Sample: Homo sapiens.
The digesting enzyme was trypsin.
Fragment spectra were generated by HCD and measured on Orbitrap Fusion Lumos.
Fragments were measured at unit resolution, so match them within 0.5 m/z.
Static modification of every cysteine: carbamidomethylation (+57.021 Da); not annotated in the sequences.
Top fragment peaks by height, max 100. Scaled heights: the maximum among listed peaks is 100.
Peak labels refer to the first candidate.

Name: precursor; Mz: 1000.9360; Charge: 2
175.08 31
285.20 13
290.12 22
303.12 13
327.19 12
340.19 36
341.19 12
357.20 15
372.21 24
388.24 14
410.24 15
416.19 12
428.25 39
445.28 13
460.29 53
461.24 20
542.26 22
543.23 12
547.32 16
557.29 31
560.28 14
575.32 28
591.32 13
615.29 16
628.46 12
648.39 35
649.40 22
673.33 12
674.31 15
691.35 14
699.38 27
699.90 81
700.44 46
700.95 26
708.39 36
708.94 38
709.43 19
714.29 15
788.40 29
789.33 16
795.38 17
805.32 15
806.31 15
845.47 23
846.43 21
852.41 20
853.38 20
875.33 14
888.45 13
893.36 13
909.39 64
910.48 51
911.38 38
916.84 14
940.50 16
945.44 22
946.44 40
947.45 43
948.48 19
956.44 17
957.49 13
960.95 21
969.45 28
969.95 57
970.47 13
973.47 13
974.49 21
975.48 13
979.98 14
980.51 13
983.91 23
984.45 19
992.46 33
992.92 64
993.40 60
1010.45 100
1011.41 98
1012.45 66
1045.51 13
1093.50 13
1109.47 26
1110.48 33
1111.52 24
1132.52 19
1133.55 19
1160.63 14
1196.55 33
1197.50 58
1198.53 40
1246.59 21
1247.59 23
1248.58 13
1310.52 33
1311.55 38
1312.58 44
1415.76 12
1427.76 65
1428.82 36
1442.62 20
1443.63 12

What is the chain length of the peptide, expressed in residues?
Number of residues: 21.

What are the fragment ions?
* 175.08 = y1 +R
* 290.12 = y2 +D
* 460.29 = y4 +GL
* 591.32 = y5 +M
* 648.39 = y6 +G
* 795.38 = y7 +M[Oxidation]
* 852.41 = y8 +G
* 909.39 = y9 +G
* 1010.45 = y10 +T
* 1109.47 = y11 +V
* 1196.55 = y12 +S
* 1310.52 = y13 +N
* 285.20 = b4
* 416.19 = b5 +M
* 560.28 = b7 +GS
* 691.35 = b8 +M
* 805.32 = b9 +N
* 542.26 = b7-H2O
* 673.33 = b8-H2O
* 788.40 = b9-NH3
* 875.33 = b10-NH3
* 973.47 = b11-H2O
* 974.49 = b11-NH3
* 1132.52 = b13-NH3
* 388.24 = a5
* 445.28 = a6
* 461.24 = y4 13C
* 789.33 = b9-NH3 13C
* 975.48 = b11-NH3 13C

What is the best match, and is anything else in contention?
  LGGGMGSMNSVTGGM[Oxidation]GMGLDR, 95%

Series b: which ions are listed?
b4, b5, b7, b8 and b9.

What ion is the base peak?
The signal at m/z 1010.45 is annotated y10: the last 10 residues (TGGMGMGLDR), charge 1+.

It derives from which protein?
Isoform 2 of Myelin expression factor 2 (MYEF2, Q9P2K5-2), residues 435 to 455 (shared; other genes: 1).